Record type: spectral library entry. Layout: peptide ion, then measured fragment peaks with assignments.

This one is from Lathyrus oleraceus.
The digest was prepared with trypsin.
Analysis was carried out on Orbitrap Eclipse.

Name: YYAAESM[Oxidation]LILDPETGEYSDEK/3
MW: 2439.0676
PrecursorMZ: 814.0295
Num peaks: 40
120.081 17
129.102 24 y1-18
136.076 38 immonium Y
175.119 12
199.108 25 int. PE-28
199.181 14
201.124 14
227.103 53 int. PE
258.145 14 y2-18
299.140 29 a2
327.135 17 b2
370.163 34
443.161 31
467.179 27
478.214 14 y4
485.190 94
528.314 16
577.748 36 y10(2+)
598.272 28
627.386 15
637.248 19
641.278 19 y5
667.288 14
701.251 23
722.337 19
732.326 27
736.926 17
750.334 48
796.314 16
805.394 16
827.348 36 y7
832.324 24 b7
869.508 19
928.394 52 y8
945.407 24 b8
1057.434 19 y9
1058.478 17
1154.489 100 y10
1269.516 29 y11
1382.602 20 y12
Probability correct: 99%